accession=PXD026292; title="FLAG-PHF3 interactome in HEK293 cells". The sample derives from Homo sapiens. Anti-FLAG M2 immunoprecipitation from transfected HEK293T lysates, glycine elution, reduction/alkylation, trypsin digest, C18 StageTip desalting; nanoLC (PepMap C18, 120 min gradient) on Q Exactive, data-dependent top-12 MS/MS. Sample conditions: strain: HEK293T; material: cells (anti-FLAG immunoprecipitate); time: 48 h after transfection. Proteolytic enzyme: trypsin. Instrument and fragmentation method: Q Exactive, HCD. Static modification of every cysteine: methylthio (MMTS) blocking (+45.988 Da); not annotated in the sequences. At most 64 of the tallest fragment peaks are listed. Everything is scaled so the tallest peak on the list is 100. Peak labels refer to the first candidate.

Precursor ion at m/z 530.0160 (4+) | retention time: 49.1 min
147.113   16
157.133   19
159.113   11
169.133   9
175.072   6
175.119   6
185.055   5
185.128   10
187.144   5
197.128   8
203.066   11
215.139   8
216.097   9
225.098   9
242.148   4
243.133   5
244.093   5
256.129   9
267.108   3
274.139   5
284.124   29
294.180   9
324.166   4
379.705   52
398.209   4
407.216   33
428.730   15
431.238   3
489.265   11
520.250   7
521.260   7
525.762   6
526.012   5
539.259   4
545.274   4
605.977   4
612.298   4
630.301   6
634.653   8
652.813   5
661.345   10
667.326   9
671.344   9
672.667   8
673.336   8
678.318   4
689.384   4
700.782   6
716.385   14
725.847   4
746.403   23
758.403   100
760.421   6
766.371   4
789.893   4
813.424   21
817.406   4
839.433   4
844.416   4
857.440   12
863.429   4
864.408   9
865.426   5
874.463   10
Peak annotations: 147.113: y1, 294.180: y2, 431.238: y3, 813.424: y7, 407.216: y7^2, 398.209: y10^3, 725.847: y12^2, 789.893: y13^2, 839.433: y14^2, 634.653: y16^3, 672.667: y17^3, 216.097: b2, 539.259: b5, 652.813: b11^2, 525.762: prec-NH3^4, 324.166: internal SHV, 520.250: internal PGVEH, 526.012: prec-NH3^4+i
Peptide call: TNSHVKEELEHPGVEHFK
Est. probability: 99%
Modifications: none | Molecular formula: C93H141N27O30 | Calculated mass: 2116.0338 Da | Precursor error: +0.5 ppm | Share of listed intensity explained: 23% | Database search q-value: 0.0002 | Taxon: Homo sapiens | Order taken from the database: S3-H4, L9-H11, P12-E15